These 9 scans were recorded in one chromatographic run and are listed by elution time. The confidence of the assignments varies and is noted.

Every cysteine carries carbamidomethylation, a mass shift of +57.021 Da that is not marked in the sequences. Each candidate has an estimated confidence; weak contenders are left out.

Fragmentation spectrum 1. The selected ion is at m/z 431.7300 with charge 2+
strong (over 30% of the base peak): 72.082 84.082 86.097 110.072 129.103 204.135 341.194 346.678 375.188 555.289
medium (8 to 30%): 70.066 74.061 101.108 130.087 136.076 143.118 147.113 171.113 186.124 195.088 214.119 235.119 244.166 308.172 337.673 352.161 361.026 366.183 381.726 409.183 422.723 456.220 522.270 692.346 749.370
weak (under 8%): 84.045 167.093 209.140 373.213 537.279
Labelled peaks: {"imm. H": 110.072, "imm. K-NH3": 84.082, "y1-H2O": 129.103, "imm. P": 70.066, "y1": 147.113, "prec-H2O^2": 422.723, "y1-NH3": 130.087, "y2": 244.166, "imm. K": 101.108, "imm. E-H2O": 84.045}
ID: EKSHHPK (70%); or LESLEGSK (5%)
Precursor neutral mass: 861.445 Da

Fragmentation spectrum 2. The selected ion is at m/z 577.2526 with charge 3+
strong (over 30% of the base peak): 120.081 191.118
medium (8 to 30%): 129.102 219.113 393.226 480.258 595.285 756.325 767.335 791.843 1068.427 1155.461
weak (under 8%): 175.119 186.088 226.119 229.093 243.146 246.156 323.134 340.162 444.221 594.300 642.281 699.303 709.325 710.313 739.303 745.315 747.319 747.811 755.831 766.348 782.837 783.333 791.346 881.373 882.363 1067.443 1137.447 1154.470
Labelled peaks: no assignments
ID: none found
Precursor neutral mass: 1728.736 Da
A peptide near this m/z would explain some peaks: FANNKSGEDGDNSFAR/3 at m/z 576.92, with y1 175.119, b2 219.113, y2 246.156, y3 393.226, y4 480.258, y5 594.300, y6 709.325, y7 766.348, y8 881.373, y10 1067.443, y11 1154.470

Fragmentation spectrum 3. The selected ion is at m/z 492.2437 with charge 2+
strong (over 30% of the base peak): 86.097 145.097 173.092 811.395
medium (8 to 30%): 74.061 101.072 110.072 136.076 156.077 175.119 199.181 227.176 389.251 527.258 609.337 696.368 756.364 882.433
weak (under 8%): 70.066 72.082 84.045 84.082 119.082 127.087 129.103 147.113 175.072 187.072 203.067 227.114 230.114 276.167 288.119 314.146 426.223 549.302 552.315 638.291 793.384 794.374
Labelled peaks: {"imm. L/I": 86.097, "imm. T": 74.061, "y1": 175.119, "y3": 389.251}
ID: M(+15.99)ASTSTTIR (30%); or NGRNHQEK at M+1 (20%)
Precursor neutral mass: 982.473 Da

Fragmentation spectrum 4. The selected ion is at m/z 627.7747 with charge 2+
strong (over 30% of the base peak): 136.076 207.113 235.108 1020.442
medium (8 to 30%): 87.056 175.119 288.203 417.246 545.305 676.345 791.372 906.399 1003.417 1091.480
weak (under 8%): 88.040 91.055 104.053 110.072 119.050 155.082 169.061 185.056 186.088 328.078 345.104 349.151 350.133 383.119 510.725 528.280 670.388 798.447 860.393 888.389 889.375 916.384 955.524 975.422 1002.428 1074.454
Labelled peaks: no assignments
ID: not identified
Precursor neutral mass: 1253.535 Da
A peptide near this m/z would explain some peaks: YANNDMQELR/2 at m/z 627.28, with y1 175.119, b2 235.108, y2 288.203, b3 349.151, y3 417.246, y4 545.305, y5 676.345, y6 791.372

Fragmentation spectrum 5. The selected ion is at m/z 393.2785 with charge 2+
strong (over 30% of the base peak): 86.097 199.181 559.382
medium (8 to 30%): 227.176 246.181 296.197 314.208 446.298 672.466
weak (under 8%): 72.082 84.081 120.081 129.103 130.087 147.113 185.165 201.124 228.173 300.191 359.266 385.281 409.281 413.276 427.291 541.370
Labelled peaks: {"imm. L/I": 86.097, "a2": 199.181, "y5": 559.382, "b2": 227.176, "y6": 672.466, "int LLS-H2O": 296.197, "y2": 246.181, "y4": 446.298, "int LLS": 314.208, "y1": 147.113, "int LSLV": 413.276, "y3": 359.266, "int LS": 201.124, "y1-H2O": 129.103, "imm. V": 72.082, "y1-NH3": 130.087, "b4-H2O": 409.281, "y2-H2O": 228.173, "int SLV": 300.191, "imm. K-NH3": 84.081, "y5-H2O": 541.370, "b4": 427.291}
ID: LLLSLVK (99%)
Mods: none
Molecular formula: C38H72N8O9
Error: +0.3 ppm
Precursor neutral mass: 784.542 Da

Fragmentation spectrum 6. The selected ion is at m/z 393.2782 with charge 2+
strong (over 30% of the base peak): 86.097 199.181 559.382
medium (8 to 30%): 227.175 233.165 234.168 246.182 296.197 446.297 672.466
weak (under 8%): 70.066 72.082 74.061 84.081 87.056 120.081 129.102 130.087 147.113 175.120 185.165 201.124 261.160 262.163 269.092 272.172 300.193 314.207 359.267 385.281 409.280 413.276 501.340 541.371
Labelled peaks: {"imm. L/I": 86.097, "a2": 199.181, "y5": 559.382, "b2": 227.175, "y6": 672.466, "int LLS-H2O": 296.197, "y2": 246.182, "y4": 446.297, "y1": 147.113, "int LLS": 314.207, "y1-H2O": 129.102, "int LS": 201.124, "int LSLV": 413.276, "imm. V": 72.082, "y3": 359.267, "y1-NH3": 130.087, "b4-H2O": 409.280, "y5-H2O": 541.371, "imm. K-NH3": 84.081, "int SLV": 300.193}
ID: LLLSLVK (98%)
Mods: none
Molecular formula: C38H72N8O9
Error: -0.5 ppm
Precursor neutral mass: 784.542 Da

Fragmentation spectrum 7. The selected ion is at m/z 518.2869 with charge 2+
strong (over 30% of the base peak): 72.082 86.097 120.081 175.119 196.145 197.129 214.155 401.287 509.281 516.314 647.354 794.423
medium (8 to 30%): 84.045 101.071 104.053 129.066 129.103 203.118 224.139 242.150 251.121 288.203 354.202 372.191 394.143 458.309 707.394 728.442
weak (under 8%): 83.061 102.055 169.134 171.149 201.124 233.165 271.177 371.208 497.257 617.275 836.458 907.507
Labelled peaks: {"imm. F": 120.081, "y6": 794.423, "imm. L/I": 86.097, "a2": 214.155, "y5": 647.354, "y4": 516.314, "prec-H2O^2": 509.281, "y1": 175.119, "y3": 401.287, "b2-H2O": 224.139, "imm. M": 104.053, "b2": 242.150, "b3-NH3": 372.191, "y2": 288.203, "a1": 101.071, "imm. Q-NH3": 84.045, "int FMD": 394.143, "b5-H2O": 617.275, "y2-NH3": 271.177, "b3-H2O": 371.208, "y7": 907.507}
ID: QIFMDILR (99%)
Mods: none
Molecular formula: C47H78N12O12S
Error: +0.9 ppm
Precursor neutral mass: 1034.559 Da

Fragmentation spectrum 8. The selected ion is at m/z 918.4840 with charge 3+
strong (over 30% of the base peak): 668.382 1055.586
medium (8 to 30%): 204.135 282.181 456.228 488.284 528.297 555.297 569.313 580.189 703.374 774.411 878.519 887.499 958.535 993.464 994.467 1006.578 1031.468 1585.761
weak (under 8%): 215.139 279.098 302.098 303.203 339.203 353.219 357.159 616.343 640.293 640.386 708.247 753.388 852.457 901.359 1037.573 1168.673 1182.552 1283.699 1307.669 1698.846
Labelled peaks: no assignments
ID: not identified
Precursor neutral mass: 2752.430 Da

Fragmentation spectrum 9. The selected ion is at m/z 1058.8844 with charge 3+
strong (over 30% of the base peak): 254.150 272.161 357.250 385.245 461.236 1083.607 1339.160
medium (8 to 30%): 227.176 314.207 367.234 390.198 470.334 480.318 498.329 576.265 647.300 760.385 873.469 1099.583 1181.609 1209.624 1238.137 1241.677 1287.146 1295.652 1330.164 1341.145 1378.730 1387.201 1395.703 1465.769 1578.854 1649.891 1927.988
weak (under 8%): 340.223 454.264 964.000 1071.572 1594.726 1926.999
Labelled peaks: no assignments
ID: unassigned
Precursor neutral mass: 3173.631 Da

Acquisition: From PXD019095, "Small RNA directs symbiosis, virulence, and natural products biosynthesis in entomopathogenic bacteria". The sample is from Photorhabdus laumondii. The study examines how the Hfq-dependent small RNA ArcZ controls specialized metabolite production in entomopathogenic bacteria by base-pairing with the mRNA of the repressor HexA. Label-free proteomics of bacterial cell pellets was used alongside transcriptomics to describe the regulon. The digest was prepared with trypsin. Spectra from Q Exactive.